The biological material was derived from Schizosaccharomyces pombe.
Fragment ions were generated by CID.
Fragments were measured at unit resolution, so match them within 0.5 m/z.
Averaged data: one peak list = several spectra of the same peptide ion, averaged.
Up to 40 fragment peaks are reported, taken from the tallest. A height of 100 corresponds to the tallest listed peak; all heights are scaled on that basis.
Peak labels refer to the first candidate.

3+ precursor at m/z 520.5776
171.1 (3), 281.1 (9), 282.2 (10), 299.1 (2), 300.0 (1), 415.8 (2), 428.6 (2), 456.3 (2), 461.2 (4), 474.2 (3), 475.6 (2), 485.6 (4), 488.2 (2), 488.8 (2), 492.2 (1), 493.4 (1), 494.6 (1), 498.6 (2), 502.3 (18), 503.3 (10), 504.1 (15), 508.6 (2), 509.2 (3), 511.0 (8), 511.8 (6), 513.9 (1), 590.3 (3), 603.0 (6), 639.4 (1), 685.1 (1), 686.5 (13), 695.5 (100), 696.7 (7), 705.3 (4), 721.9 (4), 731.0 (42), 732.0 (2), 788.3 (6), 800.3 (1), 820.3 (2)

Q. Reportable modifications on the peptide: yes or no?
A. The answer is no.

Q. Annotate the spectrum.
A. b2 = 171.1; b10^2 = 485.6; y5 = 590.3; y11^2 = 603.0; y13-H2O^2 = 686.5; y13^2 = 695.5; y6 = 705.3; y14-H2O^2 = 721.9; y14^2 = 731.0; y7 = 820.3

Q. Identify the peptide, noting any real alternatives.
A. VAGKPGETDDEANEK
Reliability: 0.99

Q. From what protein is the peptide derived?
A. Transcription initiation factor TFIID subunit 11 (taf11, Q9US54), residues 76 to 90.

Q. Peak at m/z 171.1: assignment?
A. mz=171.1; ion=b2; description=the first 2 residues (VA), charge 1+

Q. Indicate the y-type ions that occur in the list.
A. y5, y6, y7, y11, y13 and y14.